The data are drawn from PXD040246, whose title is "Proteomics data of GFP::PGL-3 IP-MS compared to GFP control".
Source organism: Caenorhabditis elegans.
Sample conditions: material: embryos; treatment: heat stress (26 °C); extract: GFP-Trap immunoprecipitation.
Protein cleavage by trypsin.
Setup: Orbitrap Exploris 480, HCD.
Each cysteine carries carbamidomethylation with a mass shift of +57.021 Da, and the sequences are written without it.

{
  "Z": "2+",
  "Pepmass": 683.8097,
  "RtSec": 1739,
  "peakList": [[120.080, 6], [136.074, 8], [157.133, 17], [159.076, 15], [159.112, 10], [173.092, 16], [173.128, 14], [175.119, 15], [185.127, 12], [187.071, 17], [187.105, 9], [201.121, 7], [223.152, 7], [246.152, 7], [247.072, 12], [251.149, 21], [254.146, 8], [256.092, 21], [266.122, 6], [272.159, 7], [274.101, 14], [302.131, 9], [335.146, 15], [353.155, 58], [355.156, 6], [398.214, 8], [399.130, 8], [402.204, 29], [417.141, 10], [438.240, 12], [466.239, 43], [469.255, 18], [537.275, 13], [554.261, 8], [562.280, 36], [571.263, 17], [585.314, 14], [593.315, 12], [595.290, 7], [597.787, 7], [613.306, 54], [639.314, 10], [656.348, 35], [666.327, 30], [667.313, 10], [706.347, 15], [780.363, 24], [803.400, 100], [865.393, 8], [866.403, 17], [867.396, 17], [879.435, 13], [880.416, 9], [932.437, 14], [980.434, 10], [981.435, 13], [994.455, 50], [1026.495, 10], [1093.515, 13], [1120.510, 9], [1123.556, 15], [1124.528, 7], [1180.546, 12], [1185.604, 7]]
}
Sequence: DASVDVNNEFTR
Probability correct: 90%
Modifications: none
Error: -8.2 ppm
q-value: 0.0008
From protein: Coiled-coil domain-containing protein mdt-28 (mdt-28, H9G301)
Protein positions: 132-143
Taxon: Caenorhabditis elegans
Precursor neutral mass: 1365.605 Da
Order not fixed by the main ion series: D1-A2, N8-T11
Fragment matches: 175.119 (y1); 666.327 (y5); 780.363 (y6); 879.435 (y7); 994.455 (y8); 1093.515 (y9); 1180.546 (y10); 187.071 (b2); 274.101 (b3); 256.092 (b3-H2O); 355.156 (b4-H2O); 159.076 (a2); 120.080 (imm(F))